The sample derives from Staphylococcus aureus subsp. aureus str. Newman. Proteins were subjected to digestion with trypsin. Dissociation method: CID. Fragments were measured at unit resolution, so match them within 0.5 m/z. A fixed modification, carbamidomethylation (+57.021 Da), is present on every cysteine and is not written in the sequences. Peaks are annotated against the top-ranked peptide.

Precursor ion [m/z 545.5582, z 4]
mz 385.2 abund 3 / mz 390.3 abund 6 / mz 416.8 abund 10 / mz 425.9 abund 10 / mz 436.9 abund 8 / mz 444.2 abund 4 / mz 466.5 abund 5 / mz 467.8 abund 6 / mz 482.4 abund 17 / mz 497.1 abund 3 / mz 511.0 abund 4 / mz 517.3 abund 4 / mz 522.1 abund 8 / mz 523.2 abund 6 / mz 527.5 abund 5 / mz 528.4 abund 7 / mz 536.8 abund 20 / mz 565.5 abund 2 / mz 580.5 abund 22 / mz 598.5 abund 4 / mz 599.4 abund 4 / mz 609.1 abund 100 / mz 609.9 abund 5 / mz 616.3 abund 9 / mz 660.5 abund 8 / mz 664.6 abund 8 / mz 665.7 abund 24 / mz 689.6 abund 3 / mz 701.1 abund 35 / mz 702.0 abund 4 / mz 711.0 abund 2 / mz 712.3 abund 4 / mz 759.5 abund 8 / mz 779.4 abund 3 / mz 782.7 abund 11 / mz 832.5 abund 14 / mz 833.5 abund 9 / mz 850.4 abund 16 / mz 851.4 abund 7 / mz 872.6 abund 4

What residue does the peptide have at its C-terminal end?
K, that is, lysine.

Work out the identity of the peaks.
y8 = 832.5; y8++ = 416.8; y11++ = 580.5; y12++ = 609.1; y14++ = 701.1; y15++ = 782.7; b6 = 616.3; b7 = 779.4; b8 = 850.4; b8++ = 425.9; b9++ = 482.4; y13++ or b13-H2O++ = 665.7; y8 M+1 = 833.5; b8 M+1 = 851.4

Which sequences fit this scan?
TSISNIYAIGDIVPGLPLAHK (99%)

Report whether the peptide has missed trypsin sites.
No missed sites.

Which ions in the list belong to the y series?
y8, y11, y12, y14 and y15.

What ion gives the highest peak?
At m/z 609.1: y12++, corresponding to the last 12 residues (GDIVPGLPLAHK), charge 2+.

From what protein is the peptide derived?
Dihydrolipoyl dehydrogenase (pdhD, P0A0E8), residues 304 to 324 (other genes whose proteins hold it: 3).